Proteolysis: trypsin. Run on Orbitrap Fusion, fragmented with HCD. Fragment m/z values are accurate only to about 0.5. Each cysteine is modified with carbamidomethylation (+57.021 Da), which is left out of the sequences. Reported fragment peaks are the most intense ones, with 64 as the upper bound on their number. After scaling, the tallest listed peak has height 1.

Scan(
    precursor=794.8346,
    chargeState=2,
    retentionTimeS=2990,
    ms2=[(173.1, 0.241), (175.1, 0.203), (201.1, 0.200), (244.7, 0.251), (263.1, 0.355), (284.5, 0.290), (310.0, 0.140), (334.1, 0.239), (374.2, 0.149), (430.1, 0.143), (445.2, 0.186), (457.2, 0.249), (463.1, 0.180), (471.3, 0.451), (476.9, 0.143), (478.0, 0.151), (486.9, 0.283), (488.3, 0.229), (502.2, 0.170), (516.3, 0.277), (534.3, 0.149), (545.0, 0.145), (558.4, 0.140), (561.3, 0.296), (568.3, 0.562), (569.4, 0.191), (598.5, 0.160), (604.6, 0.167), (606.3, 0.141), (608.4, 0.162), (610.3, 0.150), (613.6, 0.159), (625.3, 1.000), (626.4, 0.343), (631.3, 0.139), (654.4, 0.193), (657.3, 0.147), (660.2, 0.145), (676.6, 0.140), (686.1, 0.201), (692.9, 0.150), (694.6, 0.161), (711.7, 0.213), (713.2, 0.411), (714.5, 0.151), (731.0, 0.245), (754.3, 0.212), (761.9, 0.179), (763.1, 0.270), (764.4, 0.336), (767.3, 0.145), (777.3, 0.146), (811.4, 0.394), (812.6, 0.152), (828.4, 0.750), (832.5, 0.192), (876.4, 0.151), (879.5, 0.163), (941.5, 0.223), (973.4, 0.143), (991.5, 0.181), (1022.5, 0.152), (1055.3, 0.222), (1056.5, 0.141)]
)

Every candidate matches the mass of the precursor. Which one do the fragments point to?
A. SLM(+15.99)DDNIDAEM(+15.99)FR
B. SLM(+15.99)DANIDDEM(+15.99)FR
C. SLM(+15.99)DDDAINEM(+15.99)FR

B, SLM(+15.99)DANIDDEM(+15.99)FR. Totals of matched b and y ions: 6 for A, 13 for B and 8 for C.

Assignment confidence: 0.99
Labelled peaks: 173.1 [a(2)], 175.1 [y(1)], 201.1 [b(2)], 445.2 [b(4)-H2O], 463.1 [b(4)], 471.3 [y(7)++], 516.3 [b(5)-H2O], 534.3 [b(5)], 631.3 [b(6)-NH3], 713.2 [y(5)], 828.4 [y(6)], 876.4 [b(8)], 941.5 [y(7)], 973.4 [b(9)-H2O], 991.5 [b(9)], 1055.3 [y(8)], 1056.5 [y(8) isotope]